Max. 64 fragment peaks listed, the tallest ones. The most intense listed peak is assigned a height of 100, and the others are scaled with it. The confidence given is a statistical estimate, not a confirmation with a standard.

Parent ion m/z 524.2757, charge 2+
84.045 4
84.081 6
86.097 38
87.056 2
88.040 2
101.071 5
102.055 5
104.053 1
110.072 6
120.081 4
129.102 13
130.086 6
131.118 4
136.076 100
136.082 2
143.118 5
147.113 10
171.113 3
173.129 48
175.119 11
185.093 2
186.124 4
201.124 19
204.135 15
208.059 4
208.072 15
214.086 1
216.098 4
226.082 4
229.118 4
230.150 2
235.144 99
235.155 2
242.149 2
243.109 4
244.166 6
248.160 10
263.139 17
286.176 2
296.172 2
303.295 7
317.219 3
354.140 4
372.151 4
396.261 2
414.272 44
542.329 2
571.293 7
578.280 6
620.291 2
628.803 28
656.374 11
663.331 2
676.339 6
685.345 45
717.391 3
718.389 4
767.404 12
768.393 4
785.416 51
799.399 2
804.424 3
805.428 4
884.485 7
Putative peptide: YVENQPLGK
P(correct): 99%
Theoretical neutral mass: 1046.5397 Da
Intensity explained: 67%
Protein: Origin recognition complex subunit 3 (Orc3, Q9JK30)
Organism: Mus musculus
Observed mass: 1046.537 Da
Assigned peaks:
* 147.11 = y1
* 204.14 = y2
* 317.22 = y3
* 414.27 = y4
* 542.33 = y5
* 656.37 = y6
* 785.42 = y7
* 884.49 = y8
* 263.14 = b2
* 129.10 = y1-H2O
* 130.09 = y1-NH3
* 186.12 = y2-H2O
* 396.26 = y4-H2O
* 767.40 = y7-H2O
* 768.39 = y7-NH3
* 235.14 = a2
* 143.12 = int LG-CO
* 171.11 = int LG
* 201.12 = int VE-CO
* 229.12 = int VE
* 243.11 = int NQ
* 354.14 = int ENQ-H2O
* 372.15 = int ENQ
* 84.05 = imm(E-H2O)
* 84.08 = imm(K-NH3)
* 86.10 = imm(L/I)
* 87.06 = imm(N)
* 101.07 = imm(Q)
* 102.06 = imm(E)
* 136.08 = imm(Y)

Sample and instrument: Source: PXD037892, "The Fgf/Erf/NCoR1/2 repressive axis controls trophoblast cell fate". Organism(s): Mus musculus. Recorded for this sample: strain: TSGFP trophoblast stem cell line; material: trophoblast stem cells; genotype: Tbl1x-3xFlag overexpression; treatment: PD0325901; dose: 3 µM; extract: anti-FLAG co-immunoprecipitation of nuclear extract, on-bead digest; method: Q Exactive HF. The proteins had been digested by trypsin. The data were collected using HCD fragmentation.